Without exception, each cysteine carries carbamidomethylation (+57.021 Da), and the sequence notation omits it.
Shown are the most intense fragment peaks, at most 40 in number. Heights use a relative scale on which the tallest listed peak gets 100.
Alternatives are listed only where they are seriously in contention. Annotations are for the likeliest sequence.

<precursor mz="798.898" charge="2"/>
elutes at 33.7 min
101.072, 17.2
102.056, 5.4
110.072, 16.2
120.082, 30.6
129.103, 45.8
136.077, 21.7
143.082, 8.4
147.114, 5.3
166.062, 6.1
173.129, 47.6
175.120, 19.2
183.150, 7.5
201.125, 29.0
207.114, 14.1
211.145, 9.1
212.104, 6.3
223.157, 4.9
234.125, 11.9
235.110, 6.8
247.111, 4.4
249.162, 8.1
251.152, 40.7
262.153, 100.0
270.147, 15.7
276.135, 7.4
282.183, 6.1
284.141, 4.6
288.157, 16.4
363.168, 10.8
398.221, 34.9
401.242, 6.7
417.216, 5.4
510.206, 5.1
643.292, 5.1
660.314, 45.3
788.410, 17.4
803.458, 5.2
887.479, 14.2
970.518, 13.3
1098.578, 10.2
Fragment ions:
y1 +R: 175.120
y2 +S: 262.153
y5 +PWD: 660.314
y6 +K: 788.410
y7 +V: 887.479
b2 +SL: 201.125
b3 +S: 288.157
y5-NH3: 643.292
y8-CH4SO: 970.518
y9-CH4SO: 1098.578
b3-H2O: 270.147
b4-H2O: 417.216
a2: 173.129
internal SF-CO: 207.114
internal SF: 235.110
internal M[Oxidation]V: 247.111
internal FQ: 276.135
internal PW: 284.141
internal SFQ: 363.168
internal SFQM[Oxidation]: 510.206
immonium Q: 101.072
immonium F: 120.082
Best match: SLSFQM[Oxidation]VKPWDSR (prob. 0.99)
PTMs: oxidation on M6
Theoretical neutral mass: 1595.7766 Da
Bond coverage: 7 of 12
Source protein: Sialic acid-binding Ig-like lectin 9 (SIGLEC9, Q9Y336)
Residues: 435-447
Protein's organism: Homo sapiens

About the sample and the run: Organism(s): Homo sapiens. Conditions of this sample: clinical group: histologically normal; time: adult; material: B cells; extract: basic reversed-phase peptide fractionation; method: basic reversed-phase fractionation, LTQ Orbitrap Velos; fraction: 16. The fragmentation method was HCD.